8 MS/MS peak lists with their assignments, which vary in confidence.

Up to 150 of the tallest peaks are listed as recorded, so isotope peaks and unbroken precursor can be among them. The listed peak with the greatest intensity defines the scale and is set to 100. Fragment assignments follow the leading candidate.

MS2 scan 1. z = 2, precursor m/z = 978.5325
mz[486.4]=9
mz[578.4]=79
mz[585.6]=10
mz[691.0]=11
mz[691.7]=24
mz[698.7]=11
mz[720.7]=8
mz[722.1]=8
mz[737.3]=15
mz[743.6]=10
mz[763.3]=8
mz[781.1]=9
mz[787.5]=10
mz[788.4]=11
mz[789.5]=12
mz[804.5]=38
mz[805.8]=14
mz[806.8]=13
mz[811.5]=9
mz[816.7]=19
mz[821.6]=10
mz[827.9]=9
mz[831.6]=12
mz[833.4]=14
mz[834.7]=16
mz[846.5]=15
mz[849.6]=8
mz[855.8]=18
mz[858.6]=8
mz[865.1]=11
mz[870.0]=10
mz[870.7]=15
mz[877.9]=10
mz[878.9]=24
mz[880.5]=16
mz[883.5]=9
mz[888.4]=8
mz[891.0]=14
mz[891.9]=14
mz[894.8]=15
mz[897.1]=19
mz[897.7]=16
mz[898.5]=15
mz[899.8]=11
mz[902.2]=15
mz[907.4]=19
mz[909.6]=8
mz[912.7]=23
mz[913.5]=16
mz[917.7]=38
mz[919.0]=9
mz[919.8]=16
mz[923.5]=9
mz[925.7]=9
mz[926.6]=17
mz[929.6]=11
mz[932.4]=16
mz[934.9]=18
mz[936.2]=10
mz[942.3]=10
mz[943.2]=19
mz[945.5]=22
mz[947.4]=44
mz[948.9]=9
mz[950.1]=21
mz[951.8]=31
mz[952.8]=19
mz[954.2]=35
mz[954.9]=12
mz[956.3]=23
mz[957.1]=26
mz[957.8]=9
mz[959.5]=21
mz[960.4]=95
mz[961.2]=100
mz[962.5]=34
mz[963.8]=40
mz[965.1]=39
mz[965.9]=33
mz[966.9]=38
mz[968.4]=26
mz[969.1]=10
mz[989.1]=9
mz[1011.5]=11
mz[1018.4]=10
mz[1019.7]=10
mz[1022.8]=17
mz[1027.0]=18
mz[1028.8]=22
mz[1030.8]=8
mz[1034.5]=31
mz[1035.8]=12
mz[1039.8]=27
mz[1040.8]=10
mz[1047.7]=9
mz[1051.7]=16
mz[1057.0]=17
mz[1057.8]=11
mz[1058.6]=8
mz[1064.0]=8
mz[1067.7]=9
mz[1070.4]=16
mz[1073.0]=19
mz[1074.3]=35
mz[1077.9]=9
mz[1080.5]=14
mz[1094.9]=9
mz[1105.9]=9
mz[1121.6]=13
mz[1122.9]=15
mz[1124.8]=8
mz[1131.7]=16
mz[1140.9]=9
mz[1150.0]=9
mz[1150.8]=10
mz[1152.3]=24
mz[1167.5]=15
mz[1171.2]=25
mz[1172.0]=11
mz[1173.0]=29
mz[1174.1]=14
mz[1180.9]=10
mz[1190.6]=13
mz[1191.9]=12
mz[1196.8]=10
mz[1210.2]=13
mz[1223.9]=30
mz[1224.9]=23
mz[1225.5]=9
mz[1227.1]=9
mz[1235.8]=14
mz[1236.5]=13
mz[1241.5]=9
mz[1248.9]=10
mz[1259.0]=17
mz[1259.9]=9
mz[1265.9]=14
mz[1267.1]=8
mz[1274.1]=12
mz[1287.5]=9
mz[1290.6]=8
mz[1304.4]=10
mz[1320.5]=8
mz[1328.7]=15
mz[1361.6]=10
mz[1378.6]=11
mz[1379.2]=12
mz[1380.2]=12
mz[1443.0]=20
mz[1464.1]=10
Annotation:
y5: 578.4
y7: 804.5
y8: 917.7
y9: 1030.8
y11: 1259.0
y13: 1443.0
y13^2: 722.1
b7: 698.7
b9: 926.6
b10: 1039.8
b12: 1265.9
a5: 486.4
b10 isotope: 1040.8
y11 isotope: 1259.9
Match: IDGVEALNNILLIGMTNR
ID confidence: 0.90

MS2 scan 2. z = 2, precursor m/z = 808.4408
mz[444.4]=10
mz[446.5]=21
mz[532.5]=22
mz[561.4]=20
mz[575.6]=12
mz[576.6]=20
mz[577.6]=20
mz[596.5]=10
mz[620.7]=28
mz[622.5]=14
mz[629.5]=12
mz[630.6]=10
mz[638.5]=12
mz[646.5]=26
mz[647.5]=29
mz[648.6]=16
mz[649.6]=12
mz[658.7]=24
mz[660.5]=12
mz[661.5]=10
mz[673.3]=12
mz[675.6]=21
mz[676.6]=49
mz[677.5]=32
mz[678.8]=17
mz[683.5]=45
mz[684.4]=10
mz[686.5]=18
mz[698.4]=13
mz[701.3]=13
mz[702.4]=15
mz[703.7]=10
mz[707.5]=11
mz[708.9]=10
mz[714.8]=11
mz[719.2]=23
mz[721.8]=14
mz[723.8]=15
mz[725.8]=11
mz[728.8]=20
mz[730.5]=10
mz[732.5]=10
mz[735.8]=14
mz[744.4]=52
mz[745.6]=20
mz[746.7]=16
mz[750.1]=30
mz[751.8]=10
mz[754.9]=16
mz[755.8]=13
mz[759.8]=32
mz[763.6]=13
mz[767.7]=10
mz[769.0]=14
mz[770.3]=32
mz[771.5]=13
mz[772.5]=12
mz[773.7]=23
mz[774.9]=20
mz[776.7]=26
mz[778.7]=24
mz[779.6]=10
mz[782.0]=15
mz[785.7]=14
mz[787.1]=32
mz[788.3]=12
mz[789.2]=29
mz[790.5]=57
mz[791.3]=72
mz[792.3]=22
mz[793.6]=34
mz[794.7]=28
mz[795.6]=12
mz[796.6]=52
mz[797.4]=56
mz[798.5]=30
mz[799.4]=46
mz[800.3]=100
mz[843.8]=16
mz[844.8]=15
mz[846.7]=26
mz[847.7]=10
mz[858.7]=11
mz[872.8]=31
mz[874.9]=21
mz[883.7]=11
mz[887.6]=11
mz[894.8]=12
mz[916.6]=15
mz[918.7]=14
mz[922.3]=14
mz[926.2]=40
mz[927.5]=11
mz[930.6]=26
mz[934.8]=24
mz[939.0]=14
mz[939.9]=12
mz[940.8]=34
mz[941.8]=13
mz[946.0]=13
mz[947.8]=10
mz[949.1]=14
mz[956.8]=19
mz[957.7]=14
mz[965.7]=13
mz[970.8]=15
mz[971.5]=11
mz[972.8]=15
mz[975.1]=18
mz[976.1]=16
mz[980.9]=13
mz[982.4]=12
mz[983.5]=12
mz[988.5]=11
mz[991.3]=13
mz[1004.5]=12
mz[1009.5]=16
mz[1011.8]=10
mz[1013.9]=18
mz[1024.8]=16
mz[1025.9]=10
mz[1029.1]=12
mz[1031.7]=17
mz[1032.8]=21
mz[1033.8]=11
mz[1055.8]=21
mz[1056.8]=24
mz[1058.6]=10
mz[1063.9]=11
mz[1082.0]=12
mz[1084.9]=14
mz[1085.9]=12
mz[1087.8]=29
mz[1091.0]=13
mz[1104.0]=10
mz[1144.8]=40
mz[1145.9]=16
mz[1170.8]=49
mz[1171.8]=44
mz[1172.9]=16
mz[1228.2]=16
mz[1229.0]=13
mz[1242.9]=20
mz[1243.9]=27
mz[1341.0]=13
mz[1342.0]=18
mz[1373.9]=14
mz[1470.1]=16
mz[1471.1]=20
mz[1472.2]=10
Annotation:
y4: 446.5
y5: 561.4
y6: 660.5
y7: 773.7
y8: 872.8
b4: 532.5
b5: 629.5
b6: 744.4
b8: 956.8
b9: 1055.8
b10: 1170.8
b12: 1341.0
prec-H2O^2: 799.4
b6 isotope: 745.6
b8 isotope: 957.7
b10 isotope: 1171.8
Match: RFEVPDVLVDGLEK
ID confidence: 0.90

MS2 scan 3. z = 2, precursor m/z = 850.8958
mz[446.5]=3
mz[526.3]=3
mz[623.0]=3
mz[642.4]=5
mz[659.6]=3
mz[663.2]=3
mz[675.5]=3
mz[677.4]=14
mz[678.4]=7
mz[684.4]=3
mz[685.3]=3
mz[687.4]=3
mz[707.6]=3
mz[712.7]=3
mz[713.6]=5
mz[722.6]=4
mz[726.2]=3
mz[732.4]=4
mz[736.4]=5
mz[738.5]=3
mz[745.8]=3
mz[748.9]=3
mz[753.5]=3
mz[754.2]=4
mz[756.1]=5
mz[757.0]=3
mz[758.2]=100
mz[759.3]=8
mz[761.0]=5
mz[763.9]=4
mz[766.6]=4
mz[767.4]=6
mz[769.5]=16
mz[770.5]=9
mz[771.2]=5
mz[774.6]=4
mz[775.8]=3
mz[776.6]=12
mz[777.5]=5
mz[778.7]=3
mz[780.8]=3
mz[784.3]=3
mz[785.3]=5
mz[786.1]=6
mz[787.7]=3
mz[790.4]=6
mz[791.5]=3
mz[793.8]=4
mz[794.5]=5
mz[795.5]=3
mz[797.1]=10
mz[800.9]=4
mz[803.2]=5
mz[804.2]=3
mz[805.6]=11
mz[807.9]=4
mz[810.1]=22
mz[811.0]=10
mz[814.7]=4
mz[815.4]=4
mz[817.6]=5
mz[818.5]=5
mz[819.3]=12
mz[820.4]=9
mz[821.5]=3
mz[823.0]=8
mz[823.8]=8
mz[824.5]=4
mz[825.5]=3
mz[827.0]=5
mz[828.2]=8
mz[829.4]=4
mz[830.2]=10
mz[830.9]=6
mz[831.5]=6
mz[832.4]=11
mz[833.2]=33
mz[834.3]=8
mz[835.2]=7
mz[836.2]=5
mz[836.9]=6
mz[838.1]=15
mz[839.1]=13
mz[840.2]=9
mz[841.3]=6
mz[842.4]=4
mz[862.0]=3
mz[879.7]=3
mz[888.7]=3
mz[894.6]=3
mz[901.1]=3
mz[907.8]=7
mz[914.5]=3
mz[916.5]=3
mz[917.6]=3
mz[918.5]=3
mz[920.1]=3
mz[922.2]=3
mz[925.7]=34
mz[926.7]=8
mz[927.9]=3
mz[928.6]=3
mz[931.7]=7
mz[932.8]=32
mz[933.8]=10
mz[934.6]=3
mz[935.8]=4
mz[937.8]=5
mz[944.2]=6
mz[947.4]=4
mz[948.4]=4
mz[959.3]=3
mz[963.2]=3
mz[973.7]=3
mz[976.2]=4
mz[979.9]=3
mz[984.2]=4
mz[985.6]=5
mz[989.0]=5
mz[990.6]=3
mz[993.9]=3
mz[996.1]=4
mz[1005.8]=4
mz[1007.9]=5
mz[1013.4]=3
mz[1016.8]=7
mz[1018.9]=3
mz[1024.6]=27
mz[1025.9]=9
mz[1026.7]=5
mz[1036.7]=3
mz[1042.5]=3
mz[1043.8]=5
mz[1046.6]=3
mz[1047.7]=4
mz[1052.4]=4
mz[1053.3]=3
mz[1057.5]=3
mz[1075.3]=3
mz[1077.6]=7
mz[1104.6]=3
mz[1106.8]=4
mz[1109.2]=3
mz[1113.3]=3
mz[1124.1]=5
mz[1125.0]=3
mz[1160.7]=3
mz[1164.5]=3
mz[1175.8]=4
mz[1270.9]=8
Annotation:
y4: 526.3
y6: 769.5
y8: 925.7
y9: 1024.6
y13^2: 758.2
b6: 677.4
b7: 776.6
b9: 932.8
b10: 1046.6
a8: 805.6
b6 isotope: 678.4
y6 isotope: 770.5
b7 isotope: 777.5
y8 isotope: 926.7
b9 isotope: 933.8
Match: DAPM[Oxidation]FVVGVNESEYK
ID confidence: 0.99

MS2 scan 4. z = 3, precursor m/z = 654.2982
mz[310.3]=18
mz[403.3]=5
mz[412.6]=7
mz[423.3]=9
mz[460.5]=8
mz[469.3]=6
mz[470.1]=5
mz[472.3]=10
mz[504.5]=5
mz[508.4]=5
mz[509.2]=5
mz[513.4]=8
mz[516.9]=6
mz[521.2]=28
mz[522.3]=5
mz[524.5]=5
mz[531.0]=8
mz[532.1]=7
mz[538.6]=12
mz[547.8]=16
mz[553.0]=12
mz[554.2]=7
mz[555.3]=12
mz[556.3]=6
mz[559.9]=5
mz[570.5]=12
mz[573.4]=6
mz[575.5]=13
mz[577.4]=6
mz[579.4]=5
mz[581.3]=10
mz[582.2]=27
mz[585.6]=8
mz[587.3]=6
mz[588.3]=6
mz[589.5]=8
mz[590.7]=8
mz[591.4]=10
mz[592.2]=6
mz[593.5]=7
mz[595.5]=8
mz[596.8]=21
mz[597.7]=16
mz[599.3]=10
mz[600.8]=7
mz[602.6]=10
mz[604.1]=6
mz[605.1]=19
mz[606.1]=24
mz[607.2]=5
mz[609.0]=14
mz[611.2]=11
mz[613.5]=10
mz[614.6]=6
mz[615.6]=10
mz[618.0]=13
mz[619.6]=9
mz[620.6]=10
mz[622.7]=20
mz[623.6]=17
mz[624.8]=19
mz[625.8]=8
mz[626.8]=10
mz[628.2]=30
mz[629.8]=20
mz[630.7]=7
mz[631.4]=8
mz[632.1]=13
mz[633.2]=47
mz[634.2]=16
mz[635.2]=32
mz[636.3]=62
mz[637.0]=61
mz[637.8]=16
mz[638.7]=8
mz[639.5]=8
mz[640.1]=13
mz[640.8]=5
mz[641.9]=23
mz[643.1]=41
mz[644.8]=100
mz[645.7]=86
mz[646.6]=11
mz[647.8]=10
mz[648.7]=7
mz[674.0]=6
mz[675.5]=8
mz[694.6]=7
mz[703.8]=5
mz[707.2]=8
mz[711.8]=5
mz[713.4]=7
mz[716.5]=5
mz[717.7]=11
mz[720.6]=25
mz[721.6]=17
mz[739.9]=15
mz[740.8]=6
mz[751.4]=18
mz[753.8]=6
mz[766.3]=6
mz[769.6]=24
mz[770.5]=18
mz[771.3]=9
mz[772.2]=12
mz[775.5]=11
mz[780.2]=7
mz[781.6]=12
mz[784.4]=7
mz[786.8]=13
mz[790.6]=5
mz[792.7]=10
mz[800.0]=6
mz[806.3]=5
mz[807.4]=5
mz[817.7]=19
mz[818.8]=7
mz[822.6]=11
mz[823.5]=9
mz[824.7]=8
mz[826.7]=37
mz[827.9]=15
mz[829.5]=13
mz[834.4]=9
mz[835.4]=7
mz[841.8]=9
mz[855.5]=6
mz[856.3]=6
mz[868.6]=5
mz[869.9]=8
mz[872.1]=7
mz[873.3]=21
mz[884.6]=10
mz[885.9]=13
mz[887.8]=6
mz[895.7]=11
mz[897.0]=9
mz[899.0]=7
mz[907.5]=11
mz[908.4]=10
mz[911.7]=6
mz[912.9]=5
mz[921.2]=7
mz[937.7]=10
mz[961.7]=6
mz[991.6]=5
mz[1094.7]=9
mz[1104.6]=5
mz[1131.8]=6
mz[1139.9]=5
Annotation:
y2: 310.3
y3: 423.3
y7: 895.7
y9^2: 570.5
y10^2: 606.1
b4: 508.4
b6: 751.4
b10^2: 591.4
b12^2: 720.6
b14^2: 826.7
Match: HLQENEADEDEEVIYK
ID confidence: 0.98

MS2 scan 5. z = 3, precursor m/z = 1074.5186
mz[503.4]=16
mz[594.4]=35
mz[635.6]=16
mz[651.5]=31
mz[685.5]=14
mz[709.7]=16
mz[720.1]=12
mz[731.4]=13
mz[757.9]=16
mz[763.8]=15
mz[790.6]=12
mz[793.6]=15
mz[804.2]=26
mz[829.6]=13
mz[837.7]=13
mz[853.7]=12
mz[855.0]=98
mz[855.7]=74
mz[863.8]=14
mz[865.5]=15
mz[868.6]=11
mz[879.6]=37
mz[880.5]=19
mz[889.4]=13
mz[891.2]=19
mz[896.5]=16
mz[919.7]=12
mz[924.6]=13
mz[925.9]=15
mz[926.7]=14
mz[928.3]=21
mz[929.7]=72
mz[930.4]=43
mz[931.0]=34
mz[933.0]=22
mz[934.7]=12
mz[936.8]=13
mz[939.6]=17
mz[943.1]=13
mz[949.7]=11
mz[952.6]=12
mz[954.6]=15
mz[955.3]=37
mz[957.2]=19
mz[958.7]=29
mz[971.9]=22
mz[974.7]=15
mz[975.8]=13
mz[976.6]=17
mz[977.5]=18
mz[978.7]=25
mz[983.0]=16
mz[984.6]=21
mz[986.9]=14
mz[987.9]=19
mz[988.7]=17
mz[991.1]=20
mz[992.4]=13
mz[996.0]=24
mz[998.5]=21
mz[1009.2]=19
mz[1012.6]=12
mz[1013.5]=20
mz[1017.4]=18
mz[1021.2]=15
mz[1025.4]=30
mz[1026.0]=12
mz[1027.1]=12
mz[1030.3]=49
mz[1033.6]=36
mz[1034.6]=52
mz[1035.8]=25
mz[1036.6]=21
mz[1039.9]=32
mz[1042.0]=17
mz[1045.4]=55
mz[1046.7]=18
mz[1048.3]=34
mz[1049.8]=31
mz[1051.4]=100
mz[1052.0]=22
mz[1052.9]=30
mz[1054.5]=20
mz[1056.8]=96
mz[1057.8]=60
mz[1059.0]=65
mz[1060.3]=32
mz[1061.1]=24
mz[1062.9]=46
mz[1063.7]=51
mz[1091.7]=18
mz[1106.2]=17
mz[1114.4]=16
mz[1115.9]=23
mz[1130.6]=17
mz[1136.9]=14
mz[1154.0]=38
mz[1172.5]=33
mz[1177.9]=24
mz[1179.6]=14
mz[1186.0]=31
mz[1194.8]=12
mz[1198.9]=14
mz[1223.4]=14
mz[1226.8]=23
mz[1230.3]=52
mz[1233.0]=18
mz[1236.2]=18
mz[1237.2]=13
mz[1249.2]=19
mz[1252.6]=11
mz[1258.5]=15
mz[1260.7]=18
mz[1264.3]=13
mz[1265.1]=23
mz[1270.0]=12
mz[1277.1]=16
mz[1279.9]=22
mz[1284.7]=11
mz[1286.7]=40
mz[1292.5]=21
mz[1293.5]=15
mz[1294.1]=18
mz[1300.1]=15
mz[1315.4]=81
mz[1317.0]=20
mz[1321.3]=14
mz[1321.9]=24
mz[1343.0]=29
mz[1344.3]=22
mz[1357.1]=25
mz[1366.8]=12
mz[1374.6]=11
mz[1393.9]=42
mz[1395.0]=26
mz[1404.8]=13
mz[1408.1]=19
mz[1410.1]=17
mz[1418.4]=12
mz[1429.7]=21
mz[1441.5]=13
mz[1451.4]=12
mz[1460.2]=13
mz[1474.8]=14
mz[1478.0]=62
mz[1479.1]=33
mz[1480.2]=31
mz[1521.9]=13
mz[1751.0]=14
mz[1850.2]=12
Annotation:
y5: 594.4
y6: 651.5
y8: 879.6
y9: 992.4
y10: 1063.7
y11: 1226.8
y17^2: 958.7
b16^2: 868.6
b18^2: 998.5
b20^2: 1115.9
b21^2: 1172.5
b26^2: 1393.9
b9-H2O: 1033.6
b10-H2O: 1130.6
y8 isotope: 880.5
Match: M[Oxidation]VLSYVDNLPTGNEEGLFYALDLGGTNFR
ID confidence: 0.90

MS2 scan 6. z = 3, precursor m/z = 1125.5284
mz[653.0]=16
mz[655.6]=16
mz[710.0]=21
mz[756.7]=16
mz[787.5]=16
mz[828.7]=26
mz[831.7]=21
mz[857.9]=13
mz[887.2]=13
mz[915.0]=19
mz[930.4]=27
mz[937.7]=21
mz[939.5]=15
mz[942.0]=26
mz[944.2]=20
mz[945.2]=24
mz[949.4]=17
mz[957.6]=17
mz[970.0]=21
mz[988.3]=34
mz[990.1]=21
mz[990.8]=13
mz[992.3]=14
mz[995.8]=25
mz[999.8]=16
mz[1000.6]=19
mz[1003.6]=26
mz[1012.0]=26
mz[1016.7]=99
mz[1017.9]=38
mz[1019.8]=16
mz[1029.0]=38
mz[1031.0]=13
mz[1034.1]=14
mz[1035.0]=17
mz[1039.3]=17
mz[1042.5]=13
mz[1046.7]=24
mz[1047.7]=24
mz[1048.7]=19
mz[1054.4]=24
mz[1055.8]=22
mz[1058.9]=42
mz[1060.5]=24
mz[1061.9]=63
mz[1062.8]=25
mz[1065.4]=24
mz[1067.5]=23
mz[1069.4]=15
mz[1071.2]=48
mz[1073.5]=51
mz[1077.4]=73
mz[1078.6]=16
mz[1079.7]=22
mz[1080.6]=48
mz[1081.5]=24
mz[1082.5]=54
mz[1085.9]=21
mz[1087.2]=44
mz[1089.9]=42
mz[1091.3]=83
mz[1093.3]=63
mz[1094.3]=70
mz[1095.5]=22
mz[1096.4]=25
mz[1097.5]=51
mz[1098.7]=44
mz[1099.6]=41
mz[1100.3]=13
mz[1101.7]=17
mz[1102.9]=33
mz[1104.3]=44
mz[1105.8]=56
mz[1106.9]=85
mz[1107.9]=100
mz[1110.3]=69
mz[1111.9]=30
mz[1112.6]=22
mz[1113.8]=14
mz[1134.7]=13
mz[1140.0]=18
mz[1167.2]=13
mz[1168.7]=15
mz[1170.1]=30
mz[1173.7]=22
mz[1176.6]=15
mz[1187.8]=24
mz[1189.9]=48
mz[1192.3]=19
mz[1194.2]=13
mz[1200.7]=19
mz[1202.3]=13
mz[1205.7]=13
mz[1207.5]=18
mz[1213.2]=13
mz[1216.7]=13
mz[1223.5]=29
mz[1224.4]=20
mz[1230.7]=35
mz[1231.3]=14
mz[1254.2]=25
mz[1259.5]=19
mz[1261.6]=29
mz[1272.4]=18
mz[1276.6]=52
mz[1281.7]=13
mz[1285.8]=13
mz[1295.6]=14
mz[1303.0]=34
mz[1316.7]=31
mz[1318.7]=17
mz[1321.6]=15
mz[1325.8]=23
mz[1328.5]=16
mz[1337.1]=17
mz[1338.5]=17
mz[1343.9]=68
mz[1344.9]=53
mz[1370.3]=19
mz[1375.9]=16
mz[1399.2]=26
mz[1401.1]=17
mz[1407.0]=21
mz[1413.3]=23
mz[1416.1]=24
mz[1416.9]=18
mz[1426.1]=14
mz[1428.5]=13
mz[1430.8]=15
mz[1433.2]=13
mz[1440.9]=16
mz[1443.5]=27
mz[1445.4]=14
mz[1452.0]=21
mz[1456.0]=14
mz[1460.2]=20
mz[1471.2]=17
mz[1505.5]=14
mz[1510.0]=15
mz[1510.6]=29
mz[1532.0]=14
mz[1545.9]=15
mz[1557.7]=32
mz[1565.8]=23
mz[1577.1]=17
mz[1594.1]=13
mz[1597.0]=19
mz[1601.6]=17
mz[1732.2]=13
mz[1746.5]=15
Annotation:
y10: 957.6
y19^2: 988.3
y20^2: 1016.7
y21^2: 1073.5
y29^2: 1510.0
b9: 930.4
b12: 1230.7
b25^2: 1303.0
b11-H2O: 1097.5
b11-H2O isotope: 1098.7
Match: VSAVTDQQTGQDIGTTQNDLDDDEGGGLALNAR
ID confidence: 0.90

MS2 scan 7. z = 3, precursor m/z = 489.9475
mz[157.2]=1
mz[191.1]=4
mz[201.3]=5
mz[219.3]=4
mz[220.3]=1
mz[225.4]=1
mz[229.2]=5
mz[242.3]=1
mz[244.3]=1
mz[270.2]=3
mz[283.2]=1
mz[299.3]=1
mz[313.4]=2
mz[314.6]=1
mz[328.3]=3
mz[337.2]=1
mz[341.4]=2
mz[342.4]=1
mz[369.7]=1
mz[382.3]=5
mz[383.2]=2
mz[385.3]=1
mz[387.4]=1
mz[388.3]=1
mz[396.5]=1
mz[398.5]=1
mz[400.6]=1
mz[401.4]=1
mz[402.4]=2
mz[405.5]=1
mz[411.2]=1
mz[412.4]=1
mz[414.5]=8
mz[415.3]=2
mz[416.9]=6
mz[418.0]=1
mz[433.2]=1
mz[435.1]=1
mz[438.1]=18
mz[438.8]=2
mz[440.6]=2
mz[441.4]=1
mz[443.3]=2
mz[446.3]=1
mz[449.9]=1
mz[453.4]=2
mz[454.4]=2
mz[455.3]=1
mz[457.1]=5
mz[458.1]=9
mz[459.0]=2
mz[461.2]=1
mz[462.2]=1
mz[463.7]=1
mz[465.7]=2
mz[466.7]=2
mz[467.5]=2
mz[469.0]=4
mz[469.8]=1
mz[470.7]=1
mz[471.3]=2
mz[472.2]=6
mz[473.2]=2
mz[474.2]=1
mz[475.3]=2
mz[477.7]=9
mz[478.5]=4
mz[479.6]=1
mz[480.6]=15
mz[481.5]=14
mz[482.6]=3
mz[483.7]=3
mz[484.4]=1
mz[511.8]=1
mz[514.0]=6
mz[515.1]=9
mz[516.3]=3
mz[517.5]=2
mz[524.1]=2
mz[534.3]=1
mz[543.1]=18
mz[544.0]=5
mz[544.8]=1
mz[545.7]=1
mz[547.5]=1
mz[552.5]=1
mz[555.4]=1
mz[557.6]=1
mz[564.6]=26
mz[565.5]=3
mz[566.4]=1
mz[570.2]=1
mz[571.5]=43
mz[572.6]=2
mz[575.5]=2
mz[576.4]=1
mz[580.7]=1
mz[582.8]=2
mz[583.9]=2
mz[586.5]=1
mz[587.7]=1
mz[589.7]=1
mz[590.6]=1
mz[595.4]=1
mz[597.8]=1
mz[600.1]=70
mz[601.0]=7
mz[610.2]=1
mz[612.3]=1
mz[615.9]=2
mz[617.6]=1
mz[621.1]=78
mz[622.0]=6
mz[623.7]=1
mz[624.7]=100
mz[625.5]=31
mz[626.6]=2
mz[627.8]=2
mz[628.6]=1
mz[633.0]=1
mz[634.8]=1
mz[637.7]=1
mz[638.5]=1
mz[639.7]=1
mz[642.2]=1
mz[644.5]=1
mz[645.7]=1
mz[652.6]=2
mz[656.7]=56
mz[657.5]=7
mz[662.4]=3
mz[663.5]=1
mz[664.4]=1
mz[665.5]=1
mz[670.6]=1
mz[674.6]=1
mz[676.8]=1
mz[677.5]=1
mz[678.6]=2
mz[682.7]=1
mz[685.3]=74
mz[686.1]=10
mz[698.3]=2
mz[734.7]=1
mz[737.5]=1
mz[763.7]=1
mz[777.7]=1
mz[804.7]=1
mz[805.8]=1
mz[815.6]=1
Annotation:
y10^2: 515.1
y11^2: 564.6
y12^2: 600.1
y13^2: 656.7
y13^3: 438.1
y14^2: 685.3
b3: 270.2
y3-H2O: 382.3
y3-H2O isotope: 383.2
Match: VGIAVDTVGQAGRPK
ID confidence: 0.95

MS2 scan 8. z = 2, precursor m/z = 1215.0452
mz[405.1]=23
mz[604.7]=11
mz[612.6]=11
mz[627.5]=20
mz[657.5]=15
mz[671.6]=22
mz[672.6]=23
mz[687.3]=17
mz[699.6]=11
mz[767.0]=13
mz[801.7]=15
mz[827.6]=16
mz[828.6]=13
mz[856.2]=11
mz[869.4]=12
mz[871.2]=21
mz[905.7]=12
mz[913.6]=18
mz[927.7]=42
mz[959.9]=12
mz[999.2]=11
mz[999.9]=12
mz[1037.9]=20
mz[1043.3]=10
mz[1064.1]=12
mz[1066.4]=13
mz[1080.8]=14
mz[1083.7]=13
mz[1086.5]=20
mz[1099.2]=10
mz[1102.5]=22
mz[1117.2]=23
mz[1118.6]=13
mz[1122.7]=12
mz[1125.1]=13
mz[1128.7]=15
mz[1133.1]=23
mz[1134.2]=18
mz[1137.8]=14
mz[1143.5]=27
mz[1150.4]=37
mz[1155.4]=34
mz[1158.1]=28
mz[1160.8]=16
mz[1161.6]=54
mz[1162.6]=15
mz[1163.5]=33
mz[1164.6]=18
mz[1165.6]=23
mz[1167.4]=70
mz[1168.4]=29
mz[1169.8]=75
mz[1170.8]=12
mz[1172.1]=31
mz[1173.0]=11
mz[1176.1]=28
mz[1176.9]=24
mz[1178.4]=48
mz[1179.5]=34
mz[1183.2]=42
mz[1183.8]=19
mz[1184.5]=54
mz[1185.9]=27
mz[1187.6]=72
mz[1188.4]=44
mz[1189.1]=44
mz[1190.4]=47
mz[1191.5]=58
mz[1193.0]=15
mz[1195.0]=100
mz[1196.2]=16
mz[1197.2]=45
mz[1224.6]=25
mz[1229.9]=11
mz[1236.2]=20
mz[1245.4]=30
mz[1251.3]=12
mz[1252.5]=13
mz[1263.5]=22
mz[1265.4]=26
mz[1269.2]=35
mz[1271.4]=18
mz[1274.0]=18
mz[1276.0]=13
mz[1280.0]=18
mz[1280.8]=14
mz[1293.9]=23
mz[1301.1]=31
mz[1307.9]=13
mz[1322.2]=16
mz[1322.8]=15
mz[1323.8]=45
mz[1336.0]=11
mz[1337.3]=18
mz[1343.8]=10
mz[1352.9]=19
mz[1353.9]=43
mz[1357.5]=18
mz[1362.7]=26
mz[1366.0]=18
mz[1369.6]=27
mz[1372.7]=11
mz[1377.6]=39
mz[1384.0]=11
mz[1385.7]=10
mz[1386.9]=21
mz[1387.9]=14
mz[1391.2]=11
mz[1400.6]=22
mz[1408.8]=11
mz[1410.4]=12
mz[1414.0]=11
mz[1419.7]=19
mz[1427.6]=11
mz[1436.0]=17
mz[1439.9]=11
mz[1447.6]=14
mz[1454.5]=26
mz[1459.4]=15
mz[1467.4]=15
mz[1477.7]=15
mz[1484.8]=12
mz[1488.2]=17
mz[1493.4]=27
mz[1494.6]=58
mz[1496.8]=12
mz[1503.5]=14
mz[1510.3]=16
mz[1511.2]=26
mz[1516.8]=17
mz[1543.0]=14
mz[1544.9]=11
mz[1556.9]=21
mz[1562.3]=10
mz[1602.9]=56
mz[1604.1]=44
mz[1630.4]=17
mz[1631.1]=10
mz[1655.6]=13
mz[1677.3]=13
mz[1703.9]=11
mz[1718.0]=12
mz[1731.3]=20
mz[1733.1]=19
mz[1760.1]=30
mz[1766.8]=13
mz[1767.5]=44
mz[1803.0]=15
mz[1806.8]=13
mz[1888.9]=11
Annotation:
y16: 1602.9
y25^2: 1150.4
b8: 627.5
b12: 1043.3
y16 isotope: 1604.1
Match: EAAAAAAAAESEGDGGTAQEGVDRPQ
ID confidence: 0.60

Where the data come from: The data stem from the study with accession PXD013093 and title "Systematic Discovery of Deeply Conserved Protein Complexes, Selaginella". The sample material stems from Selaginella moellendorffii. Native extract in Tris/NaCl/NP40 buffer; SEC or triple-column ion exchange (PolyWax, PolyWax, PolyCAT) HPLC fractionation; SP3 or ultrafiltration buffer exchange, reduction/alkylation, trypsin digest, C18 desalting; 75 min data-dependent LC-MS/MS on Orbitrap Fusion/Lumos. The digestion used trypsin. Which instrument? Orbitrap Fusion Lumos. Fragments were measured at unit resolution, so match them within 0.5 m/z.